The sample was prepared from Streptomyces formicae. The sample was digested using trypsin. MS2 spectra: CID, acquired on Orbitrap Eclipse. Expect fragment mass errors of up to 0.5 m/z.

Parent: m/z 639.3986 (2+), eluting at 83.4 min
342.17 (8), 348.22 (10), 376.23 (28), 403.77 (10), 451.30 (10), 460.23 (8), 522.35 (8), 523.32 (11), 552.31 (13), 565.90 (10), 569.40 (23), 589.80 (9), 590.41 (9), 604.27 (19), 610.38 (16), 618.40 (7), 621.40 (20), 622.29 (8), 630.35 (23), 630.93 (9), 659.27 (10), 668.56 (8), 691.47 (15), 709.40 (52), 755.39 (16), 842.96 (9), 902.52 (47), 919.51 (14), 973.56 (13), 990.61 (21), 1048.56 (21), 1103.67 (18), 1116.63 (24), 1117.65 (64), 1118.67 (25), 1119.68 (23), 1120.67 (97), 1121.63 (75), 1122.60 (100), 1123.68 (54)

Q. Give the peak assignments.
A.
709.40	b(4)
902.52	y(8)
376.23	b(1)
630.35	precursor-18^2+
569.40	y(5)
990.61	b(7)
1103.67	b(8)
755.39	y(7)
610.38	b(3)
691.47	b(4)-18
919.51	b(6)
552.31	y(5)-17
523.32	b(2)
348.22	a(1)
342.17	y(3)-17
668.56	y(6)

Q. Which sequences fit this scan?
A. [TMTpro]-AFSVPLALR - 99%

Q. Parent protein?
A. N-acetyltransferase domain-containing protein (KY5_3304c, A0A291Q9M1), residues 68 to 76.

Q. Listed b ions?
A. b1, b2, b3, b4, b6, b7 and b8.

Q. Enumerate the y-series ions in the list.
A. y5, y6, y7 and y8.

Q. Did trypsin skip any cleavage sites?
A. None.